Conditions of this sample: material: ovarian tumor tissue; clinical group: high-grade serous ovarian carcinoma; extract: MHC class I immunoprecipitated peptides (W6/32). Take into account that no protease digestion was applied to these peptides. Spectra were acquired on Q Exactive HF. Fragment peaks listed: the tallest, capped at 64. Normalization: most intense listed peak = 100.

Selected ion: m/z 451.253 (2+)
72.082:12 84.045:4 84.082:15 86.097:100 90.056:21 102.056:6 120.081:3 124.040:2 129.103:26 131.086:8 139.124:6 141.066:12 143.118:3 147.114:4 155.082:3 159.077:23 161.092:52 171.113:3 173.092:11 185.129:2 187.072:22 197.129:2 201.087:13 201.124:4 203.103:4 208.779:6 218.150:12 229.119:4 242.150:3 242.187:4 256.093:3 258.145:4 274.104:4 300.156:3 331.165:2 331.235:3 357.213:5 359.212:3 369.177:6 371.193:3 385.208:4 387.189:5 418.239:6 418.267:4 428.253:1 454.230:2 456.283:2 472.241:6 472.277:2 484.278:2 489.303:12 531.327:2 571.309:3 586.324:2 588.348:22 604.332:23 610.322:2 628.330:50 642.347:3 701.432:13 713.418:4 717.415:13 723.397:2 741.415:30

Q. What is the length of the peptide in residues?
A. Peptide length = 9 residues.

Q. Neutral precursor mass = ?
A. M = (m/z − 1.00728) × 2 = 900.491 Da.

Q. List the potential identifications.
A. KEVDVGLAA (very high, 99%)

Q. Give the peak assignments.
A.
V immonium 72.082
E-H2O immonium 84.045
K-NH3 immonium 84.082
L/I immonium 86.097
y1 90.056
E immonium 102.056
internal GL-CO 143.118
y2 161.092
internal GL 171.113
internal LA 185.129
internal EV-CO 201.124
internal EV 229.119
internal GLA 242.150
b2 258.145
b3 357.213
internal VDVG 371.193
internal DVGL 385.208
b4-H2O 454.230
b4 472.241
b5 571.309
b6-H2O 610.322
b6 628.330
a7 713.418
b7 741.415
Probable co-eluting peptide: GEIDASLKA [z=2] - b2 187.072, y2 218.150, b3 300.156, y3 331.235, y4 418.267, y5 489.303, y6 604.332, y7 717.415